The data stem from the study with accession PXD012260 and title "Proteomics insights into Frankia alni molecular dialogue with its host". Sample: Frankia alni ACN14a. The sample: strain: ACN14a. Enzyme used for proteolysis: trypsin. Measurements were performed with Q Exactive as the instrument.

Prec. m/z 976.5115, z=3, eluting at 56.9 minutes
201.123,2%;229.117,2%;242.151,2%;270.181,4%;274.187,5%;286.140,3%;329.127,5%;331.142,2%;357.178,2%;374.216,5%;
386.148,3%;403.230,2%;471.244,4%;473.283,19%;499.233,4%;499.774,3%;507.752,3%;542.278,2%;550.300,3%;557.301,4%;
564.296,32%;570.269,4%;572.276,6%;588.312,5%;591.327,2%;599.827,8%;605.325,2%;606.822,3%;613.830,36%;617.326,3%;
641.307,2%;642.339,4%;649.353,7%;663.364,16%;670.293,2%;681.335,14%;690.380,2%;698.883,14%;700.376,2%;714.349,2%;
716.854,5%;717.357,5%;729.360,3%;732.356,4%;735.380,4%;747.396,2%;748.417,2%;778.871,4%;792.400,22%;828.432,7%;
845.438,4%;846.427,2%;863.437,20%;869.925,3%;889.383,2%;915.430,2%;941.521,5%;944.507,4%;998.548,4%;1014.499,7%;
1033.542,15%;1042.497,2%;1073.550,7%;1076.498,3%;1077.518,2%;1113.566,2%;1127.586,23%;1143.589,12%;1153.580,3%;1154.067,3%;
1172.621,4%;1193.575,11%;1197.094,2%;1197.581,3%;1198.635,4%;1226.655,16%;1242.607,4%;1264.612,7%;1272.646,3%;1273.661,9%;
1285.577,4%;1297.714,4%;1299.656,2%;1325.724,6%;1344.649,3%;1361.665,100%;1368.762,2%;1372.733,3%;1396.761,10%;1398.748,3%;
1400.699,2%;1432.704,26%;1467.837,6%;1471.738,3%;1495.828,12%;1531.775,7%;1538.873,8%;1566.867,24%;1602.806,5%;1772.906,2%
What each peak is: y4 at 374.216; y5 at 473.283; y6 at 588.312; y7 at 735.380; y8 at 792.400; y9 at 863.437; y11 at 1033.542; y12 at 1193.575; y13 at 1264.612; y14 at 1361.665; y14²⁺ at 681.335; y15 at 1432.704; y15²⁺ at 716.854; y16 at 1531.775; y17 at 1602.806; b6 at 700.376; b7 at 828.432; b8 at 941.521; b9 at 998.548; b9²⁺ at 499.774; b10 at 1127.586; b10²⁺ at 564.296; b11 at 1226.655; b11²⁺ at 613.830; b12 at 1325.724; b12²⁺ at 663.364; b13 at 1396.761; b13²⁺ at 698.883; b14 at 1495.828; b14²⁺ at 748.417; b15 at 1566.867; y14-NH3 at 1344.649; a13 at 1368.762; a14 at 1467.837; a15 at 1538.873; internal EV-CO at 201.123; internal EV at 229.117; internal QL at 242.151; internal VVA at 270.181; internal GEV at 286.140; internal PAC(cam) at 329.127; internal C(cam)GL at 331.142; internal PAC(cam)G at 386.148; internal PAC(cam)GL at 499.233; internal PAC(cam)GLA at 570.269; y15²⁺ 13C at 717.357
Sequences that fit:
1. LGFRPEQLGEVVAVAPAC(cam)GLAGFDVGAAR | 0.99
Mods: carbamidomethylation on C18
Chemical formula: C130H207N37O38S
Precursor mass error: +0.1 ppm
Share of listed intensity explained: 74%
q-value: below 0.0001
Taxon: Frankia alni
Observed mass: 2926.513 Da
Order not shown by the fragments: L1-E6, G19-L20, G26-R29